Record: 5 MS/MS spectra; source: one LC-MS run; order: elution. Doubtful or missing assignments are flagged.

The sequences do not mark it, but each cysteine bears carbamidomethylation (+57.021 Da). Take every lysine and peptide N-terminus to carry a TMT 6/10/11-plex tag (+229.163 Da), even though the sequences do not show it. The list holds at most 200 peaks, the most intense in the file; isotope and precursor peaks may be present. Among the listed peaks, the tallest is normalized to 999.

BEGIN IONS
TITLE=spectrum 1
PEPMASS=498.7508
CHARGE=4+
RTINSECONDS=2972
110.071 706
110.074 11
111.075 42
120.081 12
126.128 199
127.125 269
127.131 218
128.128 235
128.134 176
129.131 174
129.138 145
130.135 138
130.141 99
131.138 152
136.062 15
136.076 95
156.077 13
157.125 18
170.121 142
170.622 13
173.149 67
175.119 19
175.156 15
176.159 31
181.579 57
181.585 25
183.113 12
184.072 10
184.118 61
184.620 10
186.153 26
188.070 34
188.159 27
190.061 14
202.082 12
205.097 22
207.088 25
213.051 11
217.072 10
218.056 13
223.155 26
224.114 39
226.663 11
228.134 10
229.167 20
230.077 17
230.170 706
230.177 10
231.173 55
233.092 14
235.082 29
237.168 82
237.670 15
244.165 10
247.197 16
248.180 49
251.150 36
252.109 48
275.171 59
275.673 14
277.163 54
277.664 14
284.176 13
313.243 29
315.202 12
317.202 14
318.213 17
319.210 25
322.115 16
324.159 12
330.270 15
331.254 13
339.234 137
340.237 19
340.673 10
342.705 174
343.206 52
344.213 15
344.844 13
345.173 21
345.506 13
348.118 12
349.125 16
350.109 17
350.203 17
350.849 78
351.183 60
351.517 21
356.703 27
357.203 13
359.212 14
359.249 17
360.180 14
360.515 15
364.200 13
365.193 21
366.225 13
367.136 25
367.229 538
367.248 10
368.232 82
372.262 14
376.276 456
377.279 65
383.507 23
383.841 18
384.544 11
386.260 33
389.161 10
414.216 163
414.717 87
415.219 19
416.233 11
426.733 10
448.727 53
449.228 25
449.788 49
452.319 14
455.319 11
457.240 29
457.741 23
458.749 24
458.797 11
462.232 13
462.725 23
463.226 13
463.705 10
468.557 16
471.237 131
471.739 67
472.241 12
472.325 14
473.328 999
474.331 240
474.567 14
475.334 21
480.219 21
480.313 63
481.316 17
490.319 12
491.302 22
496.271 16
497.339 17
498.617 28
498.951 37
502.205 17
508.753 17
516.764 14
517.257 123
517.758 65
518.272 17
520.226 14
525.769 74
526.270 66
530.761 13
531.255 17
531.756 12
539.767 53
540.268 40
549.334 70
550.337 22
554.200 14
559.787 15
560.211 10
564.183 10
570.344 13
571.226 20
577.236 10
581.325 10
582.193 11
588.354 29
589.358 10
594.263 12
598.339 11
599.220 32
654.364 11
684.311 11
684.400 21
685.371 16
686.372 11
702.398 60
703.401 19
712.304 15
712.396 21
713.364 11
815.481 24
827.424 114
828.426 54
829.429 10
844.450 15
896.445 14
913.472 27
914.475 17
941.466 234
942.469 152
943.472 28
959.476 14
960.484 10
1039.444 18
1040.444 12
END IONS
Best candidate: HIS[+79.9663]YDNHLNDPK isolated at M+1
ID confidence: 0.95
Modifications: phosphorylation on S3
Assignments: 376.276: y1, 473.328: y2, 237.168: y2²⁺, 588.354: y3, 702.398: y4, 815.481: y5, 367.229: b1, 184.118: b1²⁺, 480.313: b2, 324.159: b3²⁺, 1039.444: b6, 520.226: b6²⁺, 359.249: y1-NH3, 455.319: y2-H2O, 570.344: y3-H2O, 685.371: y4-NH3, 549.334: b3-H3PO4, 275.171: b3-H3PO4²⁺, 712.396: b4-H3PO4, 356.703: b4-H3PO4²⁺, 827.424: b5-H3PO4, 414.216: b5-H3PO4²⁺, 941.466: b6-H3PO4, 471.237: b6-H3PO4²⁺, 539.767: b7-H3PO4²⁺, 339.234: a1, 452.319: a2, 202.082: DN-CO internal, 223.155: HL-CO internal, 224.114: NH-CO internal, 228.134: LN internal, 230.077: DN internal, 251.150: HL internal, 252.109: NH internal, 365.193: NHL internal, 367.136: DNH internal, 480.219: DNHL internal, 110.071: imm(H), 136.076: imm(Y), 230.170: tag ion, 126.128: reporter ion, 127.125: reporter ion, 127.131: reporter ion, 128.128: reporter ion, 128.134: reporter ion, 129.131: reporter ion, 129.138: reporter ion, 130.135: reporter ion, 130.141: reporter ion, 131.138: reporter ion, 111.075: imm(H) isotope, 184.620: b1²⁺ isotope, 231.173: tag ion isotope, 237.670: y2²⁺ isotope, 275.673: b3-H3PO4²⁺ isotope, 340.237: a1 isotope, 357.203: b4-H3PO4²⁺ isotope, 368.232: b1 isotope, 377.279: y1 isotope, 414.717: b5-H3PO4²⁺ isotope, 415.219: b5-H3PO4²⁺ 2nd isotope, 471.739: b6-H3PO4²⁺ isotope, 472.241: b6-H3PO4²⁺ 2nd isotope, 474.331: y2 isotope, 475.334: y2 2nd isotope, 481.316: b2 isotope, 540.268: b7-H3PO4²⁺ isotope, 550.337: b3-H3PO4 isotope, 589.358: y3 isotope, 686.372: y4-NH3 isotope, 703.401: y4 isotope, 828.426: b5-H3PO4 isotope, 829.429: b5-H3PO4 2nd isotope, 942.469: b6-H3PO4 isotope, 943.472: b6-H3PO4 2nd isotope, 1040.444: b6 isotope

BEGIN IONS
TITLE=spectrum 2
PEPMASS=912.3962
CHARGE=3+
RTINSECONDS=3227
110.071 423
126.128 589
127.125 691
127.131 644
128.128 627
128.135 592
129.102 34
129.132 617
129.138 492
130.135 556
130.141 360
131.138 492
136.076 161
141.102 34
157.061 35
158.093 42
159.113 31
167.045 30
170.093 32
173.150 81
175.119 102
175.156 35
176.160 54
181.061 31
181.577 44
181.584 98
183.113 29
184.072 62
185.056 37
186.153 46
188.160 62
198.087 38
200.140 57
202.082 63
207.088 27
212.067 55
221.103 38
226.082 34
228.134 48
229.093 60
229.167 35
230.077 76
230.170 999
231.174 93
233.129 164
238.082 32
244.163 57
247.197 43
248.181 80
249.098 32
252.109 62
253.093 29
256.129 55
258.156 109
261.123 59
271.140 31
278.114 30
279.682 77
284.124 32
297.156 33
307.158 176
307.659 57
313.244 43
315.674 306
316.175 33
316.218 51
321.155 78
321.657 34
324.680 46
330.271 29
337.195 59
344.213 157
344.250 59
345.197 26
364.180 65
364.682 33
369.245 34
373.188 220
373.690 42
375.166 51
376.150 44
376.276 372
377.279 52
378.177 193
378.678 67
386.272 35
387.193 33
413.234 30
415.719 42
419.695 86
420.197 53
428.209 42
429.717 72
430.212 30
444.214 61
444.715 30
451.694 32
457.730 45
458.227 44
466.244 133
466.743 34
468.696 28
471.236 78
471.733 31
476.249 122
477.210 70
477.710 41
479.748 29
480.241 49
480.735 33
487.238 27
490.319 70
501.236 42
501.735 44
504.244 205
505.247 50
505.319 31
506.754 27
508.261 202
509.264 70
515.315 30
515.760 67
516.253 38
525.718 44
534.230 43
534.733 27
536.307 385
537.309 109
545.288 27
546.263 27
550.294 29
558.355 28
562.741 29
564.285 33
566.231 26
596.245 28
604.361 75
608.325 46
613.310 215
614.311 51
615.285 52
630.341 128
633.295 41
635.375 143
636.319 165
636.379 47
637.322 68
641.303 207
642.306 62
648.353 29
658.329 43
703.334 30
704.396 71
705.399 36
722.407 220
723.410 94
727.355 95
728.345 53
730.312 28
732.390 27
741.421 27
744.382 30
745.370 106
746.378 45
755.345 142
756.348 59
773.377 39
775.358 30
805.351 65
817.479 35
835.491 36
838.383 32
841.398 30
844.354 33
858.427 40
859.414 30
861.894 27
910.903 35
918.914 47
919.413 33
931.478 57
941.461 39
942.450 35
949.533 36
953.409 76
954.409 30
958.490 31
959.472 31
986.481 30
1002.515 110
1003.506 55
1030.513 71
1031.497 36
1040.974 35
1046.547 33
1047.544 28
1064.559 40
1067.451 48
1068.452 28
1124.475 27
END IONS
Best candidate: NCHNM[+15.9949]DNGTDS[+79.9663]VDNLSVCK isolated at M+1
ID confidence: 0.50
Also possible: NCHNM[+15.9949]DNGT[+79.9663]DSVDNLSVCK isolated at M+1, probability 0.45
The fragments leave the site open.
Assignments under the best match: 376.276: y1, 536.307: y2, 635.375: y3, 722.407: y4, 835.491: y5, 949.533: y6, 1064.559: y7, 344.213: b1, 504.244: b2, 641.303: b3, 321.155: b3²⁺, 755.345: b4, 378.177: b4²⁺, 451.694: b5²⁺, 566.231: b7²⁺, 704.396: y4-H2O, 817.479: y5-H2O, 1046.547: y7-H2O, 838.383: b5-CH4SO, 953.409: b6-CH4SO, 1067.451: b7-CH4SO, 1124.475: b8-CH4SO, 316.218: a1, 476.249: a2, 613.310: a3, 727.355: a4, 110.071: imm(H), 230.170: tag ion, 126.128: reporter ion, 127.125: reporter ion, 127.131: reporter ion, 128.128: reporter ion, 128.135: reporter ion, 129.132: reporter ion, 129.138: reporter ion, 130.135: reporter ion, 130.141: reporter ion, 131.138: reporter ion, 231.174: tag ion isotope, 321.657: b3²⁺ isotope, 377.279: y1 isotope, 378.678: b4²⁺ isotope, 505.247: b2 isotope, 537.309: y2 isotope, 614.311: a3 isotope, 636.379: y3 isotope, 642.306: b3 isotope, 705.399: y4-H2O isotope, 723.410: y4 isotope, 756.348: b4 isotope, 954.409: b6-CH4SO isotope, 1047.544: y7-H2O isotope, 1068.452: b7-CH4SO isotope

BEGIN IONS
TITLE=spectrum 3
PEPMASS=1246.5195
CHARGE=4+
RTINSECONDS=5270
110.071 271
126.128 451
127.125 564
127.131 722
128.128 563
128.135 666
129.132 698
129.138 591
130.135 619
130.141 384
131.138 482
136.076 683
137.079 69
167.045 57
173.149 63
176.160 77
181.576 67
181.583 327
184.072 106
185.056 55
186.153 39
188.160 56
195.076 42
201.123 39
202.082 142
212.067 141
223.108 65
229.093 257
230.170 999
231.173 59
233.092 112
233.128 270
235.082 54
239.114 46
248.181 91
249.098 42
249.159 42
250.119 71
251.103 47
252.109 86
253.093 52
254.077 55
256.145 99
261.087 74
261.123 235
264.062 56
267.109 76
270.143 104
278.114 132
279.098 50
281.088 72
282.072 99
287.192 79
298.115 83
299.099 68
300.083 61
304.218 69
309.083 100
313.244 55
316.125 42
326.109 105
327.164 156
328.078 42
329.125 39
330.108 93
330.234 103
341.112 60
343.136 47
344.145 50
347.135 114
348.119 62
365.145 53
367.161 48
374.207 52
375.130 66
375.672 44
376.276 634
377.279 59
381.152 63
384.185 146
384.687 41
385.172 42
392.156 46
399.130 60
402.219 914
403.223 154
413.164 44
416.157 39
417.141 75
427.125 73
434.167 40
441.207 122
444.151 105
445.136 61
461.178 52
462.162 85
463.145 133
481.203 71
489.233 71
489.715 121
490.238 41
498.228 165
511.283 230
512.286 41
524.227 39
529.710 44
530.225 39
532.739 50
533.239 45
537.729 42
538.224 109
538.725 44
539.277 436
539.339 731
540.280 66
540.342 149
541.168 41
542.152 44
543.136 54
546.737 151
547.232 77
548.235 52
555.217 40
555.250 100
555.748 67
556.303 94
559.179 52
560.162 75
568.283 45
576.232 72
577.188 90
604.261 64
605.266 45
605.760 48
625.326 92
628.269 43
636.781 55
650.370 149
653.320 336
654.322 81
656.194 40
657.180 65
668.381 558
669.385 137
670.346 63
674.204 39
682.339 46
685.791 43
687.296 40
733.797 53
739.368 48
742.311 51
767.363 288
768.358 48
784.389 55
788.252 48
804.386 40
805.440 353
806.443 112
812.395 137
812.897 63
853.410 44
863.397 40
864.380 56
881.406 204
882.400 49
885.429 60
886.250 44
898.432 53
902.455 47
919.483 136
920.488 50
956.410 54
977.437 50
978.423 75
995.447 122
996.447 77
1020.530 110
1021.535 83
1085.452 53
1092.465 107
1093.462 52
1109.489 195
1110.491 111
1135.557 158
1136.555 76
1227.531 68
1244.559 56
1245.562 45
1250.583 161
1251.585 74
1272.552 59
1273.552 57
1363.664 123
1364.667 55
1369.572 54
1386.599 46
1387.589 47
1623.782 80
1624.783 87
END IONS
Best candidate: GDHNNNNNYNNS[+79.9663]YDNNNYSDDIYNSNPYLDDTNHEYK isolated at M+1
ID confidence: 0.35
Also possible: GDHNNNNNYNNSYDNNNYS[+79.9663]DDIYNSNPYLDDTNHEYK isolated at M+1, probability 0.25; GDHNNNNNYNNSYDNNNYSDDIYNS[+79.9663]NPYLDDTNHEYK isolated at M+1, probability 0.20; GDHNNNNNYNNSY[+79.9663]DNNNYSDDIYNSNPYLDDTNHEYK isolated at M+1, probability 0.05
The fragments leave the site open.
Assignments under the best match: 376.276: y1, 539.339: y2, 668.381: y3, 805.440: y4, 919.483: y5, 1020.530: y6, 1135.557: y7, 568.283: y7²⁺, 1250.583: y8, 1363.664: y9, 682.339: y9²⁺, 1623.782: y11, 812.395: y11²⁺, 287.192: b1, 402.219: b2, 539.277: b3, 270.143: b3²⁺, 653.320: b4, 327.164: b4²⁺, 767.363: b5, 384.185: b5²⁺, 881.406: b6, 441.207: b6²⁺, 995.447: b7, 498.228: b7²⁺, 1109.489: b8, 555.250: b8²⁺, 1272.552: b9, 636.781: b9²⁺, 1386.599: b10, 650.370: y3-H2O, 902.455: y5-NH3, 375.672: b5-NH3²⁺, 863.397: b6-H2O, 864.380: b6-NH3, 977.437: b7-H2O, 978.423: b7-NH3, 489.715: b7-NH3²⁺, 1092.465: b8-NH3, 546.737: b8-NH3²⁺, 628.269: b9-NH3²⁺, 1369.572: b10-NH3, 742.311: b11-NH3²⁺, 511.283: a3, 625.326: a4, 739.368: a5, 853.410: a6, 1244.559: a9, 184.072: NS-H2O internal, 202.082: NS internal, 223.108: YS-CO internal, 229.093: NN internal, 233.092: YS-H2O internal, 233.128: PY-CO internal, 239.114: HE-CO internal, 249.098: HE-H2O internal, 250.119: NY-CO internal, 251.103: YS internal, 252.109: HN internal, 253.093: DH internal, 261.123: PY internal, 267.109: HE internal, 278.114: NY internal, 279.098: YD internal, 298.115: NSN-H2O internal, 316.125: NSN internal, 343.136: NNN internal, 344.145: DDI internal, 347.135: NYS-H2O internal, 365.145: NYS internal, 374.207: PYL internal, 381.152: NHE internal, 392.156: NNY internal, 489.233: PYLD internal, 604.261: PYLDD internal, 110.071: imm(H), 136.076: imm(Y), 230.170: tag ion, 126.128: reporter ion, 127.125: reporter ion, 127.131: reporter ion, 128.128: reporter ion, 128.135: reporter ion, 129.132: reporter ion, 129.138: reporter ion, 130.135: reporter ion, 130.141: reporter ion, 131.138: reporter ion, 137.079: imm(Y) isotope, 231.173: tag ion isotope, 377.279: y1 isotope, 384.687: b5²⁺ isotope, 403.223: b2 isotope, 490.238: PYLD internal isotope, 512.286: a3 isotope, 540.280: b3 isotope, 540.342: y2 isotope, 555.748: b8²⁺ isotope, 605.266: PYLDD internal isotope, 654.322: b4 isotope, 669.385: y3 isotope, 806.443: y4 isotope, 812.897: y11²⁺ isotope, 920.488: y5 isotope, 996.447: b7 isotope, 1021.535: y6 isotope, 1093.462: b8-NH3 isotope, 1110.491: b8 isotope, 1136.555: y7 isotope, 1245.562: a9 isotope, 1251.585: y8 isotope, 1273.552: b9 isotope, 1364.667: y9 isotope, 1624.783: y11 isotope

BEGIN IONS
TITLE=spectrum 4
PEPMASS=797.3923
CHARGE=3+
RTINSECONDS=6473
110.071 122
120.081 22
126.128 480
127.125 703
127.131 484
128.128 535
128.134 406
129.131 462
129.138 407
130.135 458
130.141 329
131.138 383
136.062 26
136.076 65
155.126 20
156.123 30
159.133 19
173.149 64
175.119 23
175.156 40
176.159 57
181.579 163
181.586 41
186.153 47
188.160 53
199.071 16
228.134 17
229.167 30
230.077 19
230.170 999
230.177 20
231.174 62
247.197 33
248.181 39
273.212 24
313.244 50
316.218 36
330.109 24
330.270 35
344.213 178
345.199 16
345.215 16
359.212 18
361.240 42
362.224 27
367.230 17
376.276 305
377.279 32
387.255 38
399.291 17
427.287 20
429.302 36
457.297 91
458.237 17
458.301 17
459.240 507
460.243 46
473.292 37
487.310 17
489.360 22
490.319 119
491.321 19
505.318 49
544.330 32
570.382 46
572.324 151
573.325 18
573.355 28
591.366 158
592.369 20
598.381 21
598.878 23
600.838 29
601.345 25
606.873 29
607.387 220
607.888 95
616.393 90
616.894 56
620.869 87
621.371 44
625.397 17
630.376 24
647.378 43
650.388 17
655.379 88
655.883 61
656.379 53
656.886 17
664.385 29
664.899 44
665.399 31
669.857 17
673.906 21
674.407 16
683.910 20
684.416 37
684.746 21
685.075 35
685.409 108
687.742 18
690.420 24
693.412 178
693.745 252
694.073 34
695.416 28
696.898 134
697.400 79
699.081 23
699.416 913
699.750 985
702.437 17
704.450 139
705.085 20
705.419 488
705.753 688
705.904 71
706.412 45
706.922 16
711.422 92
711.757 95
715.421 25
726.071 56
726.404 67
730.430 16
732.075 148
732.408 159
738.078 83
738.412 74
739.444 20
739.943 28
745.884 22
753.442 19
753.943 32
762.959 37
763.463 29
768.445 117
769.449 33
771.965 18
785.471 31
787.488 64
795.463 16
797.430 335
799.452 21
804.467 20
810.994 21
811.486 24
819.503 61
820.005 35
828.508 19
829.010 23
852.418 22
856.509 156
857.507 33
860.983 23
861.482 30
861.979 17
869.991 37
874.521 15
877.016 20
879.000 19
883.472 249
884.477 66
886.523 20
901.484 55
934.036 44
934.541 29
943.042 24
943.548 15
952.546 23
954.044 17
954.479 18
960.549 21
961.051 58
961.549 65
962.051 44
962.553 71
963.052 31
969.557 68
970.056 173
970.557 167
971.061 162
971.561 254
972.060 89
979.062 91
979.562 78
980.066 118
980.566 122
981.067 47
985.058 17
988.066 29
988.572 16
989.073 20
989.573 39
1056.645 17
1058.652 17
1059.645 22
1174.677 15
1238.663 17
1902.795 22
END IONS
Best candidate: NDILT[+79.9663]DKS[+79.9663]T[+79.9663]LTNK
ID confidence: 0.99
Modifications: phosphorylation on T5, phosphorylation on S8 and phosphorylation on T9; Precursor mass error: -0.1 ppm; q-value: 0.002
Assignments: 376.276: y1, 490.319: y2, 591.366: y3, 704.450: y4, 344.213: b1, 459.240: b2, 572.324: b3, 685.409: b4, 669.857: b7²⁺, 473.292: y2-NH3, 573.355: y3-H2O, 787.488: y5-H3PO4, 954.479: y6-H3PO4, 768.445: b5-H3PO4, 883.472: b6-H3PO4, 620.869: b7-H3PO4²⁺, 316.218: a1, 544.330: a3, 230.170: tag ion, 126.128: reporter ion, 127.125: reporter ion, 127.131: reporter ion, 128.128: reporter ion, 128.134: reporter ion, 129.131: reporter ion, 129.138: reporter ion, 130.135: reporter ion, 130.141: reporter ion, 131.138: reporter ion, 231.174: tag ion isotope, 345.215: b1 isotope, 377.279: y1 isotope, 460.243: b2 isotope, 491.321: y2 isotope, 573.325: b3 isotope, 592.369: y3 isotope, 621.371: b7-H3PO4²⁺ isotope, 769.449: b5-H3PO4 isotope, 884.477: b6-H3PO4 isotope

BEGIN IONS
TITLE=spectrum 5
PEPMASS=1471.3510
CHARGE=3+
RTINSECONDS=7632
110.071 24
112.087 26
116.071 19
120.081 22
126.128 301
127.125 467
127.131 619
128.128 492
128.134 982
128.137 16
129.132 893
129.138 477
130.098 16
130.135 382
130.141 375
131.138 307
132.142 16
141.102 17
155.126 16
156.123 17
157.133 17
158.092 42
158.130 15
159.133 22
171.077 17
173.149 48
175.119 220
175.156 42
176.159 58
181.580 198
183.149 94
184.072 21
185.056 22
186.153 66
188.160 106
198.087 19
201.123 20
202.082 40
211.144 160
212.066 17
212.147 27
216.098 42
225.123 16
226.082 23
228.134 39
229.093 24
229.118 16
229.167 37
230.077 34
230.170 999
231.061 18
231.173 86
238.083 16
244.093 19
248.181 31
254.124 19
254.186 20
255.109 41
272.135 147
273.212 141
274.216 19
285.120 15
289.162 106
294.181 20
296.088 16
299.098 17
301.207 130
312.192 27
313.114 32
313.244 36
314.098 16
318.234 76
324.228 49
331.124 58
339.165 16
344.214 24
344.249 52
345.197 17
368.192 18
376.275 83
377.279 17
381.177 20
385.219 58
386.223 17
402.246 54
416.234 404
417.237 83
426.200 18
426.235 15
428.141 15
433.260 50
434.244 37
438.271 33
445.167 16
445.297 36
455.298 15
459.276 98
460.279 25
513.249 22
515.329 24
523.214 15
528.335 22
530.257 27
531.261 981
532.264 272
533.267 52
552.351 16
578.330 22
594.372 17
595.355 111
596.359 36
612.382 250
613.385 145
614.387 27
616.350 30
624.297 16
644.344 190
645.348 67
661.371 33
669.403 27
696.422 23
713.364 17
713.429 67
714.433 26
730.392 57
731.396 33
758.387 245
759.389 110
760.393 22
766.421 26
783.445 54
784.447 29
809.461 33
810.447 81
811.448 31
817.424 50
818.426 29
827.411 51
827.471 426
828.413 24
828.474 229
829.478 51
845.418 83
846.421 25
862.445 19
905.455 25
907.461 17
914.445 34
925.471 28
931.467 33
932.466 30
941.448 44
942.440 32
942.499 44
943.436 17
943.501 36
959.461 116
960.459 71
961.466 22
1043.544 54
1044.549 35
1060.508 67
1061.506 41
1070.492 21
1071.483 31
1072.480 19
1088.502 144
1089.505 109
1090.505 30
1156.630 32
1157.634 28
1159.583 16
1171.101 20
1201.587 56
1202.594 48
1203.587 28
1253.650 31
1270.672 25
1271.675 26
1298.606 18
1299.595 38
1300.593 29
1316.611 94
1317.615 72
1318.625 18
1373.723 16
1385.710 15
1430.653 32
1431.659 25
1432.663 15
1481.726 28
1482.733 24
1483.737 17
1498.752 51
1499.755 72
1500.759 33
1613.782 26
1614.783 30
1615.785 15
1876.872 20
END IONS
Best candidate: ADDLNSNELDNTLS[+79.9663]VS[+79.9663]KTFDDNNNLTDNTPLINR isolated at M+1
ID confidence: 0.20
Also possible: ADDLNSNELDNT[+79.9663]LSVS[+79.9663]KTFDDNNNLTDNTPLINR isolated at M+1, probability 0.20; ADDLNSNELDNT[+79.9663]LS[+79.9663]VSKTFDDNNNLTDNTPLINR isolated at M+1, probability 0.20; ADDLNSNELDNTLS[+79.9663]VSKT[+79.9663]FDDNNNLTDNTPLINR isolated at M+1, probability 0.15
The fragments leave the site open.
Assignments under the best match: 175.119: y1, 289.162: y2, 402.246: y3, 515.329: y4, 612.382: y5, 713.429: y6, 827.471: y7, 942.499: y8, 1043.544: y9, 1156.630: y10, 1270.672: y11, 1498.752: y13, 1613.782: y14, 301.207: b1, 416.234: b2, 531.261: b3, 644.344: b4, 758.387: b5, 845.418: b6, 959.461: b7, 1088.502: b8, 1201.587: b9, 1316.611: b10, 1430.653: b11, 158.092: y1-NH3, 272.135: y2-NH3, 385.219: y3-NH3, 595.355: y5-NH3, 809.461: y7-H2O, 810.447: y7-NH3, 925.471: y8-NH3, 1253.650: y11-NH3, 1481.726: y13-NH3, 513.249: b3-H2O, 827.411: b6-H2O, 941.448: b7-H2O, 1070.492: b8-H2O, 1071.483: b8-NH3, 1298.606: b10-H2O, 1299.595: b10-NH3, 273.212: a1, 616.350: a4, 730.392: a5, 817.424: a6, 931.467: a7, 1060.508: a8, 183.149: PL-CO internal, 184.072: NS-H2O internal, 198.087: NT-H2O internal, 201.123: DL-CO internal, 202.082: NS internal, 211.144: PL internal, 216.098: NT internal, 226.082: NE-H2O internal, 228.134: LN internal, 229.093: NN internal, 229.118: DL internal, 230.077: DN internal, 231.061: DD internal, 244.093: NE internal, 294.181: TPL-H2O internal, 312.192: TPL internal, 313.114: SNE-H2O internal, 324.228: PLI internal, 331.124: SNE internal, 426.235: NTPL internal, 438.271: PLIN internal, 445.167: NSNE internal, 112.087: imm(R-NH3), 120.081: imm(F), 230.170: tag ion, 126.128: reporter ion, 127.125: reporter ion, 127.131: reporter ion, 128.128: reporter ion, 128.134: reporter ion, 128.137: reporter ion, 129.132: reporter ion, 129.138: reporter ion, 130.135: reporter ion, 130.141: reporter ion, 131.138: reporter ion, 132.142: reporter ion isotope, 212.147: PL internal isotope, 231.173: tag ion isotope, 274.216: a1 isotope, 386.223: y3-NH3 isotope, 417.237: b2 isotope, 532.264: b3 isotope, 533.267: b3 2nd isotope, 596.359: y5-NH3 isotope, 613.385: y5 isotope, 614.387: y5 2nd isotope, 645.348: b4 isotope, 714.433: y6 isotope, 731.396: a5 isotope, 759.389: b5 isotope, 760.393: b5 2nd isotope, 811.448: y7-NH3 isotope, 818.426: a6 isotope, 828.413: b6-H2O isotope, 828.474: y7 isotope, 829.478: y7 2nd isotope, 846.421: b6 isotope, 932.466: a7 isotope, 943.501: y8 isotope, 960.459: b7 isotope, 961.466: b7 2nd isotope, 1044.549: y9 isotope, 1061.506: a8 isotope, 1072.480: b8-NH3 isotope, 1089.505: b8 isotope, 1090.505: b8 2nd isotope, 1157.634: y10 isotope, 1202.594: b9 isotope, 1203.587: b9 2nd isotope, 1271.675: y11 isotope, 1300.593: b10-NH3 isotope, 1317.615: b10 isotope, 1318.625: b10 2nd isotope, 1431.659: b11 isotope, 1432.663: b11 2nd isotope, 1482.733: y13-NH3 isotope, 1483.737: y13-NH3 2nd isotope, 1499.755: y13 isotope, 1500.759: y13 2nd isotope, 1614.783: y14 isotope, 1615.785: y14 2nd isotope

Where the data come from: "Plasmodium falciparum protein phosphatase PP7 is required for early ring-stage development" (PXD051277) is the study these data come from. The sample was prepared from Plasmodium falciparum 3D7. Sample conditions: strain: 3D7 DiCre PP7-HA:loxP; material: schizonts (saponin-lysed parasite pellet); medium: RPMI 1640 with Albumax II in human erythrocytes; extract: SMOAC phosphopeptide enrichment, basic reversed-phase fractionation; tmt channels: vehicle (DMSO) vs rapamycin-induced PP7 disruption, 5 each; fraction: fraction 4. Digestion of the proteins employed trypsin. Data were collected with HCD fragmentation on Orbitrap Eclipse.